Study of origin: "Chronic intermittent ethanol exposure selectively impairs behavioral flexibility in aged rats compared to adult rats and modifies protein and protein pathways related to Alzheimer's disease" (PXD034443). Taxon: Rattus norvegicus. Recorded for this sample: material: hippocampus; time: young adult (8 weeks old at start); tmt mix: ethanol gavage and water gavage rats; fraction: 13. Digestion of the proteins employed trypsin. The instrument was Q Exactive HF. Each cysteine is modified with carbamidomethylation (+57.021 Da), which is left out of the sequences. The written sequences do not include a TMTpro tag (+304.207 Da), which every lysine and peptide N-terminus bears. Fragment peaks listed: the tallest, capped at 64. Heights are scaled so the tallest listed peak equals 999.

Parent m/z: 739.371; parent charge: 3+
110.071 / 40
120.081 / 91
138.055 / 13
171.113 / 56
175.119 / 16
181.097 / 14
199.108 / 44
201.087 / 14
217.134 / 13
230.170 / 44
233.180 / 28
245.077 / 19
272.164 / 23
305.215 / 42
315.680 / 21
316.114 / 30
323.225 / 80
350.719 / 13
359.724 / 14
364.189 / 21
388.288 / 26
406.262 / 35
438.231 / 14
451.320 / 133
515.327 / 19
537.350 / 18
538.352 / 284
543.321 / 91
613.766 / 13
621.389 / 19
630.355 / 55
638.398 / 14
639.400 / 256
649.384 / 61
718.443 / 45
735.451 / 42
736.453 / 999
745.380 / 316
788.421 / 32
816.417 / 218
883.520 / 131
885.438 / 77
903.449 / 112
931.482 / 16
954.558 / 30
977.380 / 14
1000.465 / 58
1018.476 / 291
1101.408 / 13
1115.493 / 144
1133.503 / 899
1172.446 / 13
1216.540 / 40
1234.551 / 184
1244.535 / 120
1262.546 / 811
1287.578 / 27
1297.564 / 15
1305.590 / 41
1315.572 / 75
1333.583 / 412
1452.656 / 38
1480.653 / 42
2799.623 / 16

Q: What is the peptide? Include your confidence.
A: THSDASDDEAFPTSK
Probability correct: 0.99

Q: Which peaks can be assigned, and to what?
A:
| m/z | ion |
|---|---|
| 110.071 | immonium H |
| 120.081 | immonium F |
| 171.113 | int PT-28 |
| 181.097 | int PT-18 |
| 199.108 | int PT |
| 201.087 | int EA |
| 245.077 | int DE |
| 272.164 | b2^2 |
| 305.215 | cleaved tag |
| 315.680 | b3^2 |
| 316.114 | int DEA |
| 359.724 | y4-18^2 |
| 364.189 | b4-18^2 |
| 406.262 | b1 |
| 451.320 | y1 |
| 515.327 | a2 |
| 538.352 | y2 |
| 543.321 | b2 |
| 621.389 | y3-18 |
| 630.355 | b3 |
| 639.400 | y3 |
| 718.443 | y4-18 |
| 736.453 | y4 |
| 745.380 | b4 |
| 788.421 | a5 |
| 816.417 | b5 |
| 883.520 | y5 |
| 885.438 | b6-18 |
| 903.449 | b6 |
| 954.558 | y6 |
| 1000.465 | b7-18 |
| 1018.476 | b7 |
| 1115.493 | b8-18 |
| 1133.503 | b8 |
| 1234.551 | a9 |
| 1244.535 | b9-18 |
| 1262.546 | b9 |
| 1305.590 | a10 |
| 1315.572 | b10-18 |
| 1333.583 | b10 |
| 1452.656 | a11 |
| 1480.653 | b11 |